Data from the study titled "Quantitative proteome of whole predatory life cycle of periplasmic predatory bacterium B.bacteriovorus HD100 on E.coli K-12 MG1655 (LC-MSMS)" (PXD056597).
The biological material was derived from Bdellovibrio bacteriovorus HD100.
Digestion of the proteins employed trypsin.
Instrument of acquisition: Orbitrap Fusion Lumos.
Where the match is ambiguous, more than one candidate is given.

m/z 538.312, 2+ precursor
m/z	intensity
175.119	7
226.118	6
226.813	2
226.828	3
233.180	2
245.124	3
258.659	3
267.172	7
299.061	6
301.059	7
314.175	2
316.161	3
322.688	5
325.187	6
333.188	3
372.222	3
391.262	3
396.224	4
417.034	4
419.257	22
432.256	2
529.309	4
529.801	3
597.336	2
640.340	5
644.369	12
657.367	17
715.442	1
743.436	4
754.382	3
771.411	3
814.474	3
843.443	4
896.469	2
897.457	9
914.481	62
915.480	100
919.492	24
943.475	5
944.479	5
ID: [TMTpro]-NPQVASR
Estimated confidence: 0.99
Calculated monoisotopic mass: 1074.6106 Da | Explained intensity: 28% | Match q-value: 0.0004 | Protein: Aminopeptidase N (AZI86_18795, A0A150WDH4) | Observed mass: 1074.609 Da | Order not shown by the fragments: P2-Q3
Assigned peaks: 175.12: y(1) | 245.12: y(2)-NH3 | 316.16: y(3)-NH3 | 325.19: int(PQV) | 333.19: y(3) | 391.26: a(1) | 396.22: int(PQVA) | 419.26: b(1) | 432.26: y(4) | 529.31: parent-H2O²⁺ | 529.80: parent-NH3²⁺ | 640.34: y(6)-NH3 | 644.37: b(3) | 657.37: y(6) | 715.44: a(4) | 743.44: b(4) | 814.47: b(5)